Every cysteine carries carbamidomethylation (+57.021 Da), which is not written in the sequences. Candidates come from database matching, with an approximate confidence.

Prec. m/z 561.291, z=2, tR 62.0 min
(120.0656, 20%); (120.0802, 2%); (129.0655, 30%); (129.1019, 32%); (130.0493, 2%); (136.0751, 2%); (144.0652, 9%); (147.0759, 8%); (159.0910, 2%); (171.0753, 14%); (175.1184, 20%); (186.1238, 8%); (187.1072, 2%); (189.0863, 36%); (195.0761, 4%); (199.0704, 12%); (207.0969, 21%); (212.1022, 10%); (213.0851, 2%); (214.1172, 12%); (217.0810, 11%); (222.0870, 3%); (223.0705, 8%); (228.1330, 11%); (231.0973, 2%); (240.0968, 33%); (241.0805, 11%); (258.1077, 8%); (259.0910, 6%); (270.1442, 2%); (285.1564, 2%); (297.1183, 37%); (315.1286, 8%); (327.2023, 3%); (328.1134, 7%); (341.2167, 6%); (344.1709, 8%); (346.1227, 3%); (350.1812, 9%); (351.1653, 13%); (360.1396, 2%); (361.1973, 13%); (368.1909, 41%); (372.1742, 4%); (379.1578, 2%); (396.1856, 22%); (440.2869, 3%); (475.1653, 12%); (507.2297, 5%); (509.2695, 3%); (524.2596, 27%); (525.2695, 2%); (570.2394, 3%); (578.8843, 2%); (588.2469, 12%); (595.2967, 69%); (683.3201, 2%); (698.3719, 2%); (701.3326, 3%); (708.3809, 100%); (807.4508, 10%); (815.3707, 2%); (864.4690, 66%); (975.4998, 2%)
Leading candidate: EQGVLSFWR - probable
Bond coverage: 6 of 8
Precursor neutral mass: 1120.567 Da
Identified fragments: 120.0802 immonium F | 159.0910 immonium W | 175.1184 y1 | 240.0968 b2-H2O | 241.0805 b2-NH3 | 258.1077 b2 | 285.1564 QGV internal | 297.1183 b3-H2O | 315.1286 b3 | 344.1709 y2-NH3 | 361.1973 y2 | 396.1856 b4-H2O | 509.2695 b5-H2O | 595.2967 y4 | 708.3809 y5 | 807.4508 y6 | 864.4690 y7 | 975.4998 y8-NH3

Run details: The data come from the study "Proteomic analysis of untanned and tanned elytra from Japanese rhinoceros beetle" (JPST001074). Sample conditions: material: elytra; time: tanned elytra stage; method: TripleTOF 5600. Proteolysis was carried out with trypsin.